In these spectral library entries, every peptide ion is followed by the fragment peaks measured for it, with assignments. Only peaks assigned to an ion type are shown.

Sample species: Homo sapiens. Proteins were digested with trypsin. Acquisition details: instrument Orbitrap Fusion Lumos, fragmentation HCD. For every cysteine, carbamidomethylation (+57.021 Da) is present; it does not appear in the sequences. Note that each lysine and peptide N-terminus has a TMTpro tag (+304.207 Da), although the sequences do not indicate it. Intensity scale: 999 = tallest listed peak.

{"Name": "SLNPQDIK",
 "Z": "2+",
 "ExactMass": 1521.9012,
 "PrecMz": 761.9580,
 "peakList": {"305.2140": [393, "intact tag"],"341.1450": [77, "internal PQD"],"392.2458": [325, "b1"],"451.3195": [759, "y1"],"452.7750": [62, "y5 2+"],"477.3354": [68, "a2"],"487.3194": [56, "b2-H2O"],"505.3301": [233, "b2"],"564.4033": [553, "y2"],"591.3796": [165, "a3"],"619.3727": [779, "b3"],"679.4302": [183, "y3"],"752.9490": [80, "precursor-H2O 2+"],"753.4441": [238, "precursor-NH3 2+"],"844.4837": [147, "b5"],"904.5409": [999, "y5"],"959.5101": [694, "b6"],"1018.5834": [158, "y6"],"1072.5928": [309, "b7"],"1131.6658": [102, "y7"]}}
How sure: 99%

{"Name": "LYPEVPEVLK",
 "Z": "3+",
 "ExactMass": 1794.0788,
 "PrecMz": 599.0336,
 "peakList": {"136.0755": [48, "imm Y"],"199.1073": [223, "internal PE-CO"],"227.1022": [675, "internal PE"],"282.7053": [20, "y2 2+"],"305.2138": [86, "intact tag"],"326.1705": [300, "internal PEV"],"390.3028": [62, "a1"],"418.2978": [456, "b1"],"436.2817": [47, "y5-H2O 2+"],"439.2544": [43, "internal PEVL"],"445.2868": [304, "y5 2+"],"451.3192": [999, "y1"],"553.3659": [39, "a2"],"564.4030": [697, "y2"],"581.3606": [650, "b2"],"663.4711": [389, "y3"],"774.5016": [33, "y4-H2O"],"779.4599": [69, "a4"],"792.5131": [131, "y4"],"807.4552": [847, "b4"],"878.5283": [149, "a5"],"889.5653": [346, "y5"],"906.5229": [628, "b5"],"1132.6156": [51, "b7"]}}
How sure: 99%

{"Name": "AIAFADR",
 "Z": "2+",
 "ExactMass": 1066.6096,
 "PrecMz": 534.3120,
 "peakList": {"120.0807": [115, "imm F"],"158.0923": [92, "y1-NH3"],"175.1187": [999, "y1"],"273.1191": [98, "y2-NH3"],"305.2141": [198, "intact tag"],"344.1562": [96, "y3-NH3"],"376.2513": [225, "b1"],"489.3350": [183, "b2"],"491.2241": [54, "y4-NH3"],"560.3719": [403, "b3"],"579.2872": [82, "y5"],"679.4446": [53, "a4"],"692.3713": [104, "y6"],"707.4401": [293, "b4"],"778.4767": [157, "b5"],"893.5026": [490, "b6"]}}
How sure: 99%